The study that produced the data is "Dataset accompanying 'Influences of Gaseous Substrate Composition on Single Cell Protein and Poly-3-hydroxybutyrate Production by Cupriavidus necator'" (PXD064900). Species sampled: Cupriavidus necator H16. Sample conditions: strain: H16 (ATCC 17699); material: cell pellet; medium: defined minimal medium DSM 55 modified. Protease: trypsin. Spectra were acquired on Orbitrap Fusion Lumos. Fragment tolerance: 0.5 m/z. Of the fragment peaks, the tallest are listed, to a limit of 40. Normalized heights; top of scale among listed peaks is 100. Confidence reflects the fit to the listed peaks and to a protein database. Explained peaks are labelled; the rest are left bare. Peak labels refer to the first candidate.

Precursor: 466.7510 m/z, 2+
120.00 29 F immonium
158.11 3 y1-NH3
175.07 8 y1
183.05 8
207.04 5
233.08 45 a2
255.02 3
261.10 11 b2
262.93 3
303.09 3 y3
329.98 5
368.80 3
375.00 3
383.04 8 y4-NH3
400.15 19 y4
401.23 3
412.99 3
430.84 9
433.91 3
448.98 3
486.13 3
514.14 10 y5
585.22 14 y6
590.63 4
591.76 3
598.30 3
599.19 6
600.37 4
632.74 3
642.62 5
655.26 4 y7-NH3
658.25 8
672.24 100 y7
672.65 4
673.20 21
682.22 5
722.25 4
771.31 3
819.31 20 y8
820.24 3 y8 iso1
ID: LFSANPGAR
Confidence: 99%
Lower-ranked matches: nothing close
Mods: none
Formula: C41H65N13O12
Monoisotopic mass: 931.4876 Da
Precursor error: -0.1 ppm
Bond coverage: 7 of 8
Measured neutral mass: 931.487 Da